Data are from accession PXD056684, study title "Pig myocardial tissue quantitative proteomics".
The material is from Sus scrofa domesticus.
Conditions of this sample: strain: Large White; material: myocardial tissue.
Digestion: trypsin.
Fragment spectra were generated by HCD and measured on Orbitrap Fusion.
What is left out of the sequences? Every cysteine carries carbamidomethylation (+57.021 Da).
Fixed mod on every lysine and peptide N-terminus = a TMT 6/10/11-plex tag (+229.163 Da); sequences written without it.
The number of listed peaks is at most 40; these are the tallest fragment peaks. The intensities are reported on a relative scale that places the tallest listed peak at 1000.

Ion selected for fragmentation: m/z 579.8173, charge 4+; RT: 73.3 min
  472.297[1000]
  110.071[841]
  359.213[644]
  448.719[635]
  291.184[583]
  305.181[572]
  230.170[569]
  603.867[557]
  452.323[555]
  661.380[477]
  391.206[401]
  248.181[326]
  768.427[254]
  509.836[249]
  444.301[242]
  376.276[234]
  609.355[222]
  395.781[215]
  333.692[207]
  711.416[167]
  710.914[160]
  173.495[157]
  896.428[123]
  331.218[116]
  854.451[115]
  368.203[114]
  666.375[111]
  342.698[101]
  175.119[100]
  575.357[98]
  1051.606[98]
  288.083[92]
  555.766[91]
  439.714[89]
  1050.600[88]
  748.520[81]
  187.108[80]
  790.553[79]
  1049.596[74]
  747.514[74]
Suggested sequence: EIHGN(+0.98)DVDGMDLGKK (99%)
Mods: deamidation on N5
Chemical formula: C91[13C]12H169N22[15N]3O32S
Monoisotopic mass: 2315.2400 Da
Explained intensity: 83%
Bonds covered: 13 of 14
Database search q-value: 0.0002
Residues whose order the peaks leave open: G13-K14
Assigned peaks: 110.071 [immonium H], 230.170 [intact tag], 288.083 [internal GN(+0.98)D], 305.181 [b3++], 331.218 [a1+], 333.692 [b4++], 359.213 [b1+], 376.276 [y1+], 391.206 [b5++], 395.781 [y3++], 439.714 [b6-H2O++], 444.301 [a2+], 448.719 [b6++], 452.323 [y4++], 472.297 [b2+], 509.836 [y5++], 555.766 [b8++], 575.357 [y6++], 603.867 [y7++], 609.355 [b3+], 661.380 [y8++], 666.375 [b4+], 710.914 [y9++], 711.416 [y9++ iso1], 768.427 [y10++], 790.553 [y3+], 854.451 [y12++], 896.428 [b6+]